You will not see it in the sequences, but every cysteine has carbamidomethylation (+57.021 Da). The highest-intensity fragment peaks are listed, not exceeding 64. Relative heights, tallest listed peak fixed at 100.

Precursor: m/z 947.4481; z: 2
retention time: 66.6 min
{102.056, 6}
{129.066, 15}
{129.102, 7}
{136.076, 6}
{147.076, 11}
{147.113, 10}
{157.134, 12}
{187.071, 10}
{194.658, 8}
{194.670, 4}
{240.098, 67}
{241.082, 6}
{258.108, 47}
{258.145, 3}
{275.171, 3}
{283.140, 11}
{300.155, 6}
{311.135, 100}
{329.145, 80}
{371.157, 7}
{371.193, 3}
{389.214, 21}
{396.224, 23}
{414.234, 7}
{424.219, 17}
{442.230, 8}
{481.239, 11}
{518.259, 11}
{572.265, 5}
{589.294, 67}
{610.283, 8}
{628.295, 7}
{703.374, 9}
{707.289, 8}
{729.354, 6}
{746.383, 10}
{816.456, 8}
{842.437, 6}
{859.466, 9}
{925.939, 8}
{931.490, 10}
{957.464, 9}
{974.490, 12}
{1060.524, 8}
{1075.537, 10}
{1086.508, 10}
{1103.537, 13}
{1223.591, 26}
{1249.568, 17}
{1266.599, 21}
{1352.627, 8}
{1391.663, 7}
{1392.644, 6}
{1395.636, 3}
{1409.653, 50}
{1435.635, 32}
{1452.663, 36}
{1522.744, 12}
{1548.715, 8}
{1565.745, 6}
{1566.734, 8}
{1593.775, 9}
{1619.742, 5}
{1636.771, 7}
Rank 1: EQAIGEYEDLR[Deamidated]AENQK
Confidence in the match: high
Monoisotopic mass: 1892.8752 Da | Backbone bonds with an ion: 14 of 15 | Organism: Homo sapiens | Order not shown by the fragments: E1-Q2
Identified fragments: 147.113 is y1, 275.171 is y2, 389.214 is y3, 518.259 is y4, 589.294 is y5, 746.383 is y6, 859.466 is y7, 974.490 is y8, 1103.537 is y9, 1266.599 is y10, 1395.636 is y11, 1452.663 is y12, 1565.745 is y13, 1636.771 is y14, 258.108 is b2, 329.145 is b3, 442.230 is b4, 628.295 is b6, 129.102 is y1-H2O, 258.145 is y2-NH3, 572.265 is y5-NH3, 729.354 is y6-NH3, 842.437 is y7-NH3, 957.464 is y8-NH3, 1086.508 is y9-NH3, 1249.568 is y10-NH3, 1435.635 is y12-NH3, 1548.715 is y13-NH3, 240.098 is b2-H2O, 241.082 is b2-NH3, 311.135 is b3-H2O, 424.219 is b4-H2O, 481.239 is b5-H2O, 610.283 is b6-H2O, 102.056 is a1, 414.234 is a4, 187.071 is int. GE, 300.155 is int. IGE, 371.193 is int. AIGE, 136.076 is Imm-Y

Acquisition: The sample analysed here came from Homo sapiens. Sample conditions: material: saliva; clinical group: healthy; fraction: 8. Cleavage enzyme: trypsin. The data were collected using HCD fragmentation.